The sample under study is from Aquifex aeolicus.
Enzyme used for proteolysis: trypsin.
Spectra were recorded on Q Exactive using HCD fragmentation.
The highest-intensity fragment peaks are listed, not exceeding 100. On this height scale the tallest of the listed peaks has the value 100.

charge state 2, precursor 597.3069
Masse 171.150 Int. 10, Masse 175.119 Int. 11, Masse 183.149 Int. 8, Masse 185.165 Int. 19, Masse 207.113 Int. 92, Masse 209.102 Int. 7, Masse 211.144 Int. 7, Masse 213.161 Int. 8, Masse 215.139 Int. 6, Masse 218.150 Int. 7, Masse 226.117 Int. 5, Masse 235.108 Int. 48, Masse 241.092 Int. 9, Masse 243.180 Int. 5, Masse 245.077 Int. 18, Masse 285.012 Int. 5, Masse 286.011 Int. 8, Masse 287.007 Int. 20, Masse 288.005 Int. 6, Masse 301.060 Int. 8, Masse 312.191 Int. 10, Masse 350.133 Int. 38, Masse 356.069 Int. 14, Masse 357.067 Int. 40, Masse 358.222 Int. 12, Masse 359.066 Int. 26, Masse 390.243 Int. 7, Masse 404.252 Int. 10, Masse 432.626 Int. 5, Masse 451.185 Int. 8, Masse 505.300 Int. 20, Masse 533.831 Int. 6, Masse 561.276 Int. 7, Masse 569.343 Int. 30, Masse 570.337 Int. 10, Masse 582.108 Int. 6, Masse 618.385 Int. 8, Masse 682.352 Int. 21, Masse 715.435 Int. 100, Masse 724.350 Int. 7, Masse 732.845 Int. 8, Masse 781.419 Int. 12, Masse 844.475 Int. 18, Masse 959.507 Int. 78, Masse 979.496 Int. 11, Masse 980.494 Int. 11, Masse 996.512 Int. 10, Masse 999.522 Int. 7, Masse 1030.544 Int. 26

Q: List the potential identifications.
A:
1. YADEPLTSVAK | 99%

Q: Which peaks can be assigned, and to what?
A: 183.149 = int(PL-CO); 207.113 = a2; 211.144 = int(PL); 215.139 = int(LT); 218.150 = y2; 235.108 = b2; 245.077 = int(DE); 312.191 = int(PLT); 350.133 = b3; 358.222 = y7²⁺; 404.252 = y4; 505.300 = y5; 618.385 = y6; 715.435 = y7; 844.475 = y8; 959.507 = y9; 1030.544 = y10

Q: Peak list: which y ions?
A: y2, y4, y5, y6, y7, y8, y9 and y10.

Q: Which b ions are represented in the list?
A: b2 and b3.

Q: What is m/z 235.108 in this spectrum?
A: Assignment for m/z 235.108: b2, i.e. the first 2 residues (YA), charge 1+.